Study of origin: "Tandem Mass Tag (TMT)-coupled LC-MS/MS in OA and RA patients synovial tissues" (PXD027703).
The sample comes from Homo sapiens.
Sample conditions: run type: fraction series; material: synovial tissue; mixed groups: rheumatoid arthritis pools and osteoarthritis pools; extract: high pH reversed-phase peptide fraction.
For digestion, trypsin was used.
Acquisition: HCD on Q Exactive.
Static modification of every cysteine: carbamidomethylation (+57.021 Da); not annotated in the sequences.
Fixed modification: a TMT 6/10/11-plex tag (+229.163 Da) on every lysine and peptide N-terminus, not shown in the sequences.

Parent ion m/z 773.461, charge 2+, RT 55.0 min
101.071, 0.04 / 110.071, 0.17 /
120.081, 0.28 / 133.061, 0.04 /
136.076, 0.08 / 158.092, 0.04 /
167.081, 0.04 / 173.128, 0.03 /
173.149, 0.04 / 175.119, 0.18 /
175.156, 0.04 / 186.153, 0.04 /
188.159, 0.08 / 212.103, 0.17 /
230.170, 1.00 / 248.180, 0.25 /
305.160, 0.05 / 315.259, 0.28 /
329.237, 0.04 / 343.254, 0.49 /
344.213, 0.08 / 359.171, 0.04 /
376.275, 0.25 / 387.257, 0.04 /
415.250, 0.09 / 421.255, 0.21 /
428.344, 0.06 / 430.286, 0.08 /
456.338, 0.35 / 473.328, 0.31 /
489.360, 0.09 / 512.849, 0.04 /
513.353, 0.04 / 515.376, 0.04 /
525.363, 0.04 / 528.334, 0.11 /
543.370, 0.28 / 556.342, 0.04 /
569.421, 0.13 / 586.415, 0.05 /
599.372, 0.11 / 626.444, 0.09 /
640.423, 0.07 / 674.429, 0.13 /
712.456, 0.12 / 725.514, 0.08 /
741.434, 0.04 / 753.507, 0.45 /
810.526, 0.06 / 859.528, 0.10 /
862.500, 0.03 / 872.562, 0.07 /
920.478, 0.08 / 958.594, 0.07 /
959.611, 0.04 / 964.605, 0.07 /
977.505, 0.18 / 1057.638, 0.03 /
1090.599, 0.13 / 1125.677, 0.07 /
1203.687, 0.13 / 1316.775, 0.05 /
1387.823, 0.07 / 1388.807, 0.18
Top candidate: LLLGPSISDVFR
ID confidence: secure
Share of listed intensity explained: 45% | Bonds covered: 7 of 11 | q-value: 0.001 | Species: Homo sapiens | Neutral mass: 1544.907 Da | Specificity: one end was not made by the enzyme
Annotation: 230.17 -> whole tag, 343.25 -> b1, 456.34 -> b2, 315.26 -> a1, 120.08 -> immonium F, 421.26 -> y3, 977.51 -> y9, 175.12 -> y1, 1090.60 -> y10, 569.42 -> b3, 626.44 -> b4, 920.48 -> y8, 1125.68 -> b9, 428.34 -> a2, 810.53 -> b6, 305.16 -> y2-17, 158.09 -> y1-17